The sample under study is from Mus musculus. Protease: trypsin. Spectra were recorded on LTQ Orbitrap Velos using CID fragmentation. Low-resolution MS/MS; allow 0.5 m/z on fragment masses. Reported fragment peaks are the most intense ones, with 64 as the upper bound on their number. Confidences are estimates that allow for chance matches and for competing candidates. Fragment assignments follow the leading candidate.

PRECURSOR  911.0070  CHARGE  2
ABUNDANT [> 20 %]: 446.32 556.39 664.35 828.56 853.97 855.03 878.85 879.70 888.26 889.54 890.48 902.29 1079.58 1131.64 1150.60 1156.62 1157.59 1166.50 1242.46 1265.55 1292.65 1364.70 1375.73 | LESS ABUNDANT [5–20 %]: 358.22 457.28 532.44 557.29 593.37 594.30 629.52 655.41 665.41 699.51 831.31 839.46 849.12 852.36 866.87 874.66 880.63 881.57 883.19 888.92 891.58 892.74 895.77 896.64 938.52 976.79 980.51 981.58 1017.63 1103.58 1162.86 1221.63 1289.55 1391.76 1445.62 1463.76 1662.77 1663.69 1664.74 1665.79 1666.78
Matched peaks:
- y3, 532.44
- y7, 938.52
- y8, 1166.50
- y9, 1265.55
- y10, 1364.70
- y11, 1463.76
- b1, 358.22
- b2, 457.28
- b3, 556.39
- b4, 655.41
- b7, 1103.58
- b9, 1289.55
- b11, 1445.62
- precursor-H2O^2+, 902.29
- b3 iso1, 557.29
First choice: (tmt)-QVVVC(nem)GYGEVGK(tmt) (prob. 99%)
Formula: C76[13C]8H135N17[15N]2O23S | Calculated monoisotopic mass: 1819.9908 Da | Share of listed intensity explained: 20% | Bonds covered: 8 of 11 | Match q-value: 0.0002 | Order not shown by the fragments: G6-Y7, G8-E9, V10-G11